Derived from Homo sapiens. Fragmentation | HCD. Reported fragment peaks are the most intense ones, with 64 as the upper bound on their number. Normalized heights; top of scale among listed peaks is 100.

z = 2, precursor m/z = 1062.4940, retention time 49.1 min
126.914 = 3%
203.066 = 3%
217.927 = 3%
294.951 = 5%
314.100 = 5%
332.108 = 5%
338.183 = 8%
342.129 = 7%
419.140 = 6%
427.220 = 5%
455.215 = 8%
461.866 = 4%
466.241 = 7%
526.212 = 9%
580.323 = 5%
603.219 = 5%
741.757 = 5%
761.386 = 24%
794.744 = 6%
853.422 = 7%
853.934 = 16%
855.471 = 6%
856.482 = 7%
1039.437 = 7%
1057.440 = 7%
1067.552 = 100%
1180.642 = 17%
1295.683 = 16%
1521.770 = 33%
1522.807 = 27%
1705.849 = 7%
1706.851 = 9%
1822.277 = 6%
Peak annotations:
* 338.183 = y2
* 466.241 = y3
* 855.471 = y6
* 1067.552 = y8
* 1180.642 = y9
* 1295.683 = y10
* 1521.770 = y12
* 761.386 = y12^2
* 1705.849 = y14
* 853.422 = y14^2
* 203.066 = b2
* 332.108 = b3
* 419.140 = b4
* 603.219 = b6
* 1057.440 = b10
* 314.100 = b3-18
* 1039.437 = b10-18
* 342.129 = int(PED)
* 455.215 = int(PEDI)
* 526.212 = int(PSPED)
* 1706.851 = y14 isotope
Top hit: DSESPSPEDIPDYLLQYR
Confidence in the match: 99%
Chemical formula: C93H138N22O35; Theoretical neutral mass: 2122.9695 Da; Share of listed intensity explained: 76%; Protein's organism: Homo sapiens; Neutral mass: 2122.973 Da